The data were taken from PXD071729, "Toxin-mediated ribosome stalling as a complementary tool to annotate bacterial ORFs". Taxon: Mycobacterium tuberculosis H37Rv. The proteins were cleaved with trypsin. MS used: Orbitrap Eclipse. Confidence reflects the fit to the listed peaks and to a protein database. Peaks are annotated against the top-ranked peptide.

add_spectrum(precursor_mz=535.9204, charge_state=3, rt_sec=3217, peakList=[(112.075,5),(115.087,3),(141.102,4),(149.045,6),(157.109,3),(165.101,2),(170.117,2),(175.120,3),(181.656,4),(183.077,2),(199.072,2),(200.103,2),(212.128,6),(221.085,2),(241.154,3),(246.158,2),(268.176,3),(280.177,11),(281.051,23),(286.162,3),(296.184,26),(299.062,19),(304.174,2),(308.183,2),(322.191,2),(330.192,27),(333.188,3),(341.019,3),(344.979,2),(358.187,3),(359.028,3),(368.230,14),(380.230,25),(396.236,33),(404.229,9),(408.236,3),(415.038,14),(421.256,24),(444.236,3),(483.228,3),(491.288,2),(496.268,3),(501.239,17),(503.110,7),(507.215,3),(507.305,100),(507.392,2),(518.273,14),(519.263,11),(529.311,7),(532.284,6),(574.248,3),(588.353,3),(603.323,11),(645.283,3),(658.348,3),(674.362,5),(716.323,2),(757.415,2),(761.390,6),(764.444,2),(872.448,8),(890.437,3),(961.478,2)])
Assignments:
a2 115.087
y1-H2O 157.109
y1 175.120
y2 246.158
y3 333.188
y4 404.229
y5 532.284
b7 574.248
y6 603.323
b8 645.283
y7 674.362
b9 716.323
y8 761.390
y9 890.437
y10 961.478
Top candidate: AAASDSAAAESAAQASAR
Confidence in the match: 0.90
Elemental formula: C62H104N22O28
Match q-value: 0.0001
Protein: Uncharacterized PPE family protein PPE20 (PPE20, P9WI23)
Residues: 421-438
Organism: Mycobacterium tuberculosis
Order not fixed by the main ion series: A1-A7